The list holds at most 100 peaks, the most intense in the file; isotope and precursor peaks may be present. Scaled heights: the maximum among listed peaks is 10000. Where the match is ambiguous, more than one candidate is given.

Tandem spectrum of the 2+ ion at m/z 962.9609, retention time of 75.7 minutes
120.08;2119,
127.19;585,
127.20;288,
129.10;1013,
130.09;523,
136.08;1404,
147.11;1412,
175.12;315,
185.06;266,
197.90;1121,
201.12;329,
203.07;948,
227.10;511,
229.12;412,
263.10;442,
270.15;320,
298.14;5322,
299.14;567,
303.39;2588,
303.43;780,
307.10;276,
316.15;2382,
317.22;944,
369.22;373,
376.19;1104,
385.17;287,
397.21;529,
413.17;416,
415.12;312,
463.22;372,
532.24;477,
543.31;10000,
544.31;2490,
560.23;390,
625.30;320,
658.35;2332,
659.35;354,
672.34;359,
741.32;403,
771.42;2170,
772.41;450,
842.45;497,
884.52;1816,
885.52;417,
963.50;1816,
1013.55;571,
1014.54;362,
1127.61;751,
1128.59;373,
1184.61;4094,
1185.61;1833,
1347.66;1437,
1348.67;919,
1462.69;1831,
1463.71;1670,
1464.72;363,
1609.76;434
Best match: DSLFDYGNELLDPEAVK
Match confidence: secure, 99%
Could also be: -
PTMs: none
Calculated monoisotopic mass: 1923.9102 Da
Error: -1.5 ppm
Intensity explained: 82%
Backbone bonds with an ion: 13 of 16
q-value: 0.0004
Precursor neutral mass: 1923.907 Da
Termini: one end was not made by the enzyme
Peak labels:
- 543.31: y5
- 298.14: b3-H2O
- 1184.61: y11
- 544.31: y5 iso1
- 316.15: b3
- 658.35: y6
- 771.42: y7
- 120.08: imm F
- 1185.61: y11 iso1
- 1462.69: y13
- 884.52: y8
- 1463.71: y13 iso1
- 1347.66: y12
- 147.11: y1
- 136.08: imm Y
- 376.19: int. LFD
- 129.10: y1-H2O
- 203.07: b2
- 317.22: y3
- 1348.67: y12 iso1
- 1127.61: y10
- 1013.55: y9
- 299.14: b3-H2O iso1
- 397.21: int. PEAV
- 130.09: y1-NH3
- 227.10: int. PE
- 263.10: int. FD
- 1609.76: y14
- 885.52: y8 iso1
- 413.17: int. DPEA
- 229.12: int. LD
- 741.32: b6
- 560.23: b5-H2O
- 463.22: b4
- 1464.72: y13 iso2
- 659.35: y6 iso1
- 201.12: int. SL
- 185.06: b2-H2O

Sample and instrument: The protease used was trypsin. How were the ions fragmented? By HCD.